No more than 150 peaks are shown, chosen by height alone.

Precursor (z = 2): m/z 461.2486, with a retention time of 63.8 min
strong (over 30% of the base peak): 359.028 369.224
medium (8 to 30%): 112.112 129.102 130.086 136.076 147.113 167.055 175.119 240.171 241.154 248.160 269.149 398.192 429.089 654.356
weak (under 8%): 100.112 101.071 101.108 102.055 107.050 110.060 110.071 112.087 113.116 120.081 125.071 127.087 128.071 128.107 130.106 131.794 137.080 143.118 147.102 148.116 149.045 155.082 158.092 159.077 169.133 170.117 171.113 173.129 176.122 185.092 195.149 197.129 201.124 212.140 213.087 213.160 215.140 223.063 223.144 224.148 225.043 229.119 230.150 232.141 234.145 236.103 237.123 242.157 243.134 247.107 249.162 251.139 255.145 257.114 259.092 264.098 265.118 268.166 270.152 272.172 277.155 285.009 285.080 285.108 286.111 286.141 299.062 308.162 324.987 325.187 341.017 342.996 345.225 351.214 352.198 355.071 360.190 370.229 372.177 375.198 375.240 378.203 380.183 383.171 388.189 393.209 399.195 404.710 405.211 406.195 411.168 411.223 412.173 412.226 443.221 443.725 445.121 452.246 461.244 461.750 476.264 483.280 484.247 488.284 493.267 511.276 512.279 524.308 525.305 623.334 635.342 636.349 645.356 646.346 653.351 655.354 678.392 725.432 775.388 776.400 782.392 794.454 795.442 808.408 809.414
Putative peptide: no confident match
Measured neutral mass: 920.483 Da

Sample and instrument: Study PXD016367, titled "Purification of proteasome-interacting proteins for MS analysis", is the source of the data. Sample organism: Homo sapiens. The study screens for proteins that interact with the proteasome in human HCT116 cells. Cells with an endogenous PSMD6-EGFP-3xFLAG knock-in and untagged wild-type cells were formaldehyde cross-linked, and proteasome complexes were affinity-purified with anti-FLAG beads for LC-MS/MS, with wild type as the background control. The proteins underwent trypsin digestion. Acquired on Q Exactive with HCD.